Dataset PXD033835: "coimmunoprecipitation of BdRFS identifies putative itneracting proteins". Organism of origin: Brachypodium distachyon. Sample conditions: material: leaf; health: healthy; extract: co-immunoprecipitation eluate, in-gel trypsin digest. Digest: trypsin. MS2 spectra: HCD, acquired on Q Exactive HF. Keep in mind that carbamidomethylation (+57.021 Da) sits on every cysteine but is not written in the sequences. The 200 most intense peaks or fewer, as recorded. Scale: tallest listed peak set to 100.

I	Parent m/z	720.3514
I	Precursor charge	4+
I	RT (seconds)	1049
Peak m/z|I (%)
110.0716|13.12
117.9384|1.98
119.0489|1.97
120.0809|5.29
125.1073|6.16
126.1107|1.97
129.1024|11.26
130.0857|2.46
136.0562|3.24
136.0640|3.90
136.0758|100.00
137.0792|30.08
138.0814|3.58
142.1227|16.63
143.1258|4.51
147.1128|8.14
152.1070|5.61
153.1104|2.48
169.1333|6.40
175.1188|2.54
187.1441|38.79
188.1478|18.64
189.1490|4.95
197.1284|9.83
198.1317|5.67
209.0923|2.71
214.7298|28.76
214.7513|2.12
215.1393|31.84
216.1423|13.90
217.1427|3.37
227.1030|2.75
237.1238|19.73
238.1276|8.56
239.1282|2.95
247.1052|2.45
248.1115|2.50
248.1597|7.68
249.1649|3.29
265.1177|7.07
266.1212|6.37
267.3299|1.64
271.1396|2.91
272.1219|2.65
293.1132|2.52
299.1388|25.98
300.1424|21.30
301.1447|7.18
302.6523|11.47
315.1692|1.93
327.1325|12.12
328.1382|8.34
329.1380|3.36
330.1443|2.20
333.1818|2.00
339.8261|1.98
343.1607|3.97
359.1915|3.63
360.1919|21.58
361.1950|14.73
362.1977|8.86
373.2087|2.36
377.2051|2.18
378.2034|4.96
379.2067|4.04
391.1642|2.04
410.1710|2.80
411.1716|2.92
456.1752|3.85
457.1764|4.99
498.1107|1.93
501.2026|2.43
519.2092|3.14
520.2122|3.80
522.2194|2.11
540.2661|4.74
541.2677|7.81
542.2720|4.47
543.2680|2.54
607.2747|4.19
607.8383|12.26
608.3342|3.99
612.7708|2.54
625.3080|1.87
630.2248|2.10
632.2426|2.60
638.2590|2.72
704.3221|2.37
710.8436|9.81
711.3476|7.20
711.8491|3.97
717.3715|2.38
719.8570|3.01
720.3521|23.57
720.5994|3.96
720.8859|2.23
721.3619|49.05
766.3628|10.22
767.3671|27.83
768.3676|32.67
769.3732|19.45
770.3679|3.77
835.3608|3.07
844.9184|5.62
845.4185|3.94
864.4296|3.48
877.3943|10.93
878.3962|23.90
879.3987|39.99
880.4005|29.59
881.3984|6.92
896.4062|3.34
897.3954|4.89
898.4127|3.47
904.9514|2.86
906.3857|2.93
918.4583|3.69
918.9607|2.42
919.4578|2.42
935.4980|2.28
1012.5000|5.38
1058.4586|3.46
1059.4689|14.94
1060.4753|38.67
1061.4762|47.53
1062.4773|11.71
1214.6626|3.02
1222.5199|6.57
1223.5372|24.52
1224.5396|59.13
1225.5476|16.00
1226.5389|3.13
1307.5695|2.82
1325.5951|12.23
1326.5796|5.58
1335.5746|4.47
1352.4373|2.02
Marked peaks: 147.1128 = y1 +K; 607.2747 = y5; 835.3608 = y7 +NN; 906.3857 = y8 +A; 717.3715 = b6; 359.1915 = b6²⁺; 864.4296 = b7 +F; 844.9184 = b15²⁺; 918.4583 = b16²⁺ +F; 129.1024 = y1-H2O; 130.0857 = y1-NH3; 247.1052 = y4-NH3²⁺; 878.3962 = y16-H2O²⁺; 110.0716 = imm(H); 120.0809 = imm(F); 845.4185 = b15²⁺ 13C; 918.9607 = b16²⁺ 13C; 919.4578 = b16²⁺ 13C2
Likeliest peptide: RLENFGFIQSRPGGEFHANNPEM(+15.99)SK
Confidence: probable, 90%
Not ruled out: -
Modified residues: oxidation on M23; Precursor error: +5.1 ppm; Residues whose order the peaks leave open: R1-G6, I8-E15, P21-S24